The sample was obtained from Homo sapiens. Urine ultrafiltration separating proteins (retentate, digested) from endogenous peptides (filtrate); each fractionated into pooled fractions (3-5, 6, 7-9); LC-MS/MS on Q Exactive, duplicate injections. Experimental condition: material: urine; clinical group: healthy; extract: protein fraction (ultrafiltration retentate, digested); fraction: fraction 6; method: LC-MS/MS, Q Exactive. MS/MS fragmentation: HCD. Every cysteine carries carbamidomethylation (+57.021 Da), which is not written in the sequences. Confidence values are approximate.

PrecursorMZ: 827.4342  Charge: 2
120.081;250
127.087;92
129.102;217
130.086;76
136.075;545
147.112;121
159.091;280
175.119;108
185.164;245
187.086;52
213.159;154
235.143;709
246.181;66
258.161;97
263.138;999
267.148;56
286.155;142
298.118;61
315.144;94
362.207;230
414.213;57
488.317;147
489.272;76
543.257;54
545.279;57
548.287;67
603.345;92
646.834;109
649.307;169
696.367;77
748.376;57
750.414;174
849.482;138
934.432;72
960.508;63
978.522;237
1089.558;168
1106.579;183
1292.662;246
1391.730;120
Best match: YVVWQEVFDNKVK 99%
Monoisotopic mass: 1652.8562 Da
Share of listed intensity explained: 84%
Bonds covered: 10 of 12
Protein: Beta-hexosaminidase subunit alpha (HEXA, P06865)
Position in protein: 370-382
Organism: Homo sapiens
Order not fixed by the main ion series: Y1-V2, N10-K11
Peak identities:
263.138	b2+
235.143	a2+
136.075	imm Y
159.091	imm W
120.081	imm F
1292.662	y10+
978.522	y8+
362.207	b3+
129.102	y1-H2O+
1106.579	y9+
750.414	y6+
1089.558	y9-NH3+
488.317	y4+
286.155	int(VW)
849.482	y7+
147.112	y1+
1391.730	y11+
646.834	y10++
258.161	int(VW-CO)
315.144	int(WQ)
603.345	y5+
696.367	y11++
130.086	y1-NH3+
548.287	b4+
246.181	y2+
960.508	y8-H2O+
414.213	int(VWQ)
545.279	y9-NH3++
543.257	int(VWQE)